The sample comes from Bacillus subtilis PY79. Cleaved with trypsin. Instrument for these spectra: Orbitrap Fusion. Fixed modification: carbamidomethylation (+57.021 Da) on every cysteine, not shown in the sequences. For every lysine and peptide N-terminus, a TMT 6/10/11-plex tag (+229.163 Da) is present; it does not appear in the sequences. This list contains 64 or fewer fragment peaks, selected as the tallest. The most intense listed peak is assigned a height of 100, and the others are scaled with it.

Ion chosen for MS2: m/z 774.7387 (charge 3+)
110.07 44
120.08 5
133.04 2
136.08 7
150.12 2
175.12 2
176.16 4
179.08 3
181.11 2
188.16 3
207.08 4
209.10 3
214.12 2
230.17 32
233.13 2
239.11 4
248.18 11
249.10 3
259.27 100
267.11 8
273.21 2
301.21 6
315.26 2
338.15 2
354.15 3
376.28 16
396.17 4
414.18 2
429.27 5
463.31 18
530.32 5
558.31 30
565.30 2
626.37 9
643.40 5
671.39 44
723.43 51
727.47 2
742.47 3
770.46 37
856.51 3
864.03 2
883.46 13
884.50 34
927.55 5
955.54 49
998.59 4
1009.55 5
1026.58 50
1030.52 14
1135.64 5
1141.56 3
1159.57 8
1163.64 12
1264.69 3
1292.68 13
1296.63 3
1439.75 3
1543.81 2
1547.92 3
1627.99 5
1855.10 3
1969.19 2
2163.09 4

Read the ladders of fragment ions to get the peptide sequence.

Precursor record: m/z 774.7387 | charge 3+ | neutral mass 2321.194 Da.

y series | from C-terminus | start H2O + H+ (19.018):
y1 376.28: +357.26 = K(+229.16)
y2 463.31: +87.03 = S
y3 626.37: +163.06 = Y
y4 723.43: +97.06 = P
y5 883.46: +160.03 = C(+57.02)
y6 1030.52: +147.06 = F
y7 1159.57: +129.05 = E
y8 1296.63: +137.06 = H
MH+ minus the last y ion: 1025.57 = an unresolved gap

b ladder, read from the N-terminal end, beginning with a proton (1.007):
b1 301.21: +300.20 = A with the terminal +229.16
b2 429.27: +128.06 = Q
b3 558.31: +129.04 = E
b4 671.39: +113.08 = L/I
b5 770.46: +99.07 = V
b6 884.50: +114.04 = N
b7 955.54: +71.04 = A
b8 1026.58: +71.04 = A
b9 1163.64: +137.06 = H
b10 1292.68: +129.04 = E
b11 1439.75: +147.07 = F

AQELVNAAHEFCPYSK, calculated mass 2321.188 Da, is the peptide that was matched. Telling L from I takes more than these masses.

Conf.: 99%
Assigned peaks: 110.07 (Imm-H) | 120.08 (Imm-F) | 133.04 (Imm-C(cam)) | 136.08 (Imm-Y) | 181.11 (internal AH-CO) | 209.10 (internal AH) | 214.12 (internal VN) | 230.17 (cleaved tag) | 239.11 (internal HE-CO) | 249.10 (internal HE-H2O) | 267.11 (internal HE) | 273.21 (a1) | 301.21 (b1) | 338.15 (internal AHE) | 376.28 (y1) | 396.17 (internal HEF-H2O) | 414.18 (internal HEF) | 429.27 (b2) | 463.31 (y2) | 530.32 (a3) | 558.31 (b3) | 626.37 (y3) | 643.40 (a4) | 671.39 (b4) | 723.43 (y4) | 742.47 (a5) | 770.46 (b5) | 856.51 (a6) | 883.46 (y5) | 884.50 (b6) | 927.55 (a7) | 955.54 (b7) | 998.59 (a8) | 1009.55 (b8-NH3) | 1026.58 (b8) | 1030.52 (y6) | 1135.64 (a9) | 1141.56 (y7-H2O) | 1159.57 (y7) | 1163.64 (b9) | 1264.69 (a10) | 1292.68 (b10) | 1296.63 (y8) | 1439.75 (b11)